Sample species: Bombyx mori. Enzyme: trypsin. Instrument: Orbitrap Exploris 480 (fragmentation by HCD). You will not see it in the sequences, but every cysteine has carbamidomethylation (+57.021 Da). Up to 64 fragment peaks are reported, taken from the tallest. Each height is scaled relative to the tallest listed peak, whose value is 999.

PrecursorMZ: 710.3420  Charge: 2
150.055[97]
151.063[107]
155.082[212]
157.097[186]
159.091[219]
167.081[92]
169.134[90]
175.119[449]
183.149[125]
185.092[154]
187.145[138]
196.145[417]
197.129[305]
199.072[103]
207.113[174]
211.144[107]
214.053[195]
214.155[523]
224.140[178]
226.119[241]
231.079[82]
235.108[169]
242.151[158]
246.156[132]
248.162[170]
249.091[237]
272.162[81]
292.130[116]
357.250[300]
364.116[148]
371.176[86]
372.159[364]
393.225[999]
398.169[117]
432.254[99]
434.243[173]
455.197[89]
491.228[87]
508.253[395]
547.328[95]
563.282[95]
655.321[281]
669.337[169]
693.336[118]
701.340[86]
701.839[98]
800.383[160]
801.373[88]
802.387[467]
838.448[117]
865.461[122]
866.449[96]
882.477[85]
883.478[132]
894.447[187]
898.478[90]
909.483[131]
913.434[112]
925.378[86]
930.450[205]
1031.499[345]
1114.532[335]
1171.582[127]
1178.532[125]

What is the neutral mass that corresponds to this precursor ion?
1418.669 Da, found by subtracting 1.00728 from the m/z and multiplying the difference by 2.

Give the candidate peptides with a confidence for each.
QIM(+15.99)TQFFN(+0.98)FAR
P(correct): 0.99

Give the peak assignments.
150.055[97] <?>
151.063[107] <?>
155.082[212] <?>
157.097[186] <?>
159.091[219] <?>
167.081[92] <?>
169.134[90] <?>
175.119[449] <y1>
183.149[125] <?>
185.092[154] <?>
187.145[138] <?>
196.145[417] <?>
197.129[305] <?>
199.072[103] <?>
207.113[174] <?>
211.144[107] <?>
214.053[195] <?>
214.155[523] <a2>
224.140[178] <b2-H2O>
226.119[241] <?>
231.079[82] <internal-M(+15.99)T-H2O>
235.108[169] <?>
242.151[158] <b2>
246.156[132] <y2>
248.162[170] <?>
249.091[237] <internal-M(+15.99)T>
272.162[81] <?>
292.130[116] <?>
357.250[300] <?>
364.116[148] <?>
371.176[86] <b3-H2O>
372.159[364] <b3-NH3>
393.225[999] <y3>
398.169[117] <?>
432.254[99] <?>
434.243[173] <?>
455.197[89] <?>
491.228[87] <y4-NH3>
508.253[395] <y4>
547.328[95] <?>
563.282[95] <?>
655.321[281] <y5>
669.337[169] <?>
693.336[118] <?>
701.340[86] <precursor-H2O++>
701.839[98] <precursor-H2O++ M+1>
800.383[160] <?>
801.373[88] <?>
802.387[467] <y6>
838.448[117] <?>
865.461[122] <?>
866.449[96] <?>
882.477[85] <?>
883.478[132] <?>
894.447[187] <?>
898.478[90] <?>
909.483[131] <?>
913.434[112] <?>
925.378[86] <?>
930.450[205] <y7>
1031.499[345] <y8>
1114.532[335] <y9-CH4SO>
1171.582[127] <?>
1178.532[125] <y9>